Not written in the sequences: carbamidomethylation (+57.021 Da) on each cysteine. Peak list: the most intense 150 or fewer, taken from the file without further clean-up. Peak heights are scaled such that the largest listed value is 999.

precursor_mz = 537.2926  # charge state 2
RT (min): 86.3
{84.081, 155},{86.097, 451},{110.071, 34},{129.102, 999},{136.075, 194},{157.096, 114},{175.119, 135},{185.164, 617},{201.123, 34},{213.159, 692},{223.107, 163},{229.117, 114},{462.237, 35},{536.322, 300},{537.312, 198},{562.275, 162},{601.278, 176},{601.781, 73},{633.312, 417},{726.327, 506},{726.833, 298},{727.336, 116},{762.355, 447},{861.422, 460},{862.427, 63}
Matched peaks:
imm(L/I) 86.097
y1 175.119
a2 185.164
int VE-CO 201.123
b2 213.159
int VE 229.117
y5 562.275
y6 633.312
y7 762.355
y8 861.422
y8 M+1 862.427
Top candidate: VLVEAAVCGR (firm, 99%)
Chemical formula: C45H80N14O14S; Theoretical neutral mass: 1072.5699 Da; Mass error: +0.7 ppm; Matched intensity: 52%; Bonds covered: 5 of 9; Species: Pseudomonas putida; Neutral mass: 1072.571 Da

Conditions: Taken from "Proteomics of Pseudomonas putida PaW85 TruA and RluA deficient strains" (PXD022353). The specimen is from Pseudomonas putida KT2440. Experimental condition: strain: PaW85 (KT2440 isogenic); material: whole cells; genotype: truA deletion; medium: M9 glucose + casamino acids; time: mid-log phase. Proteins were subjected to digestion with trypsin. Acquisition was done on LTQ Orbitrap XL.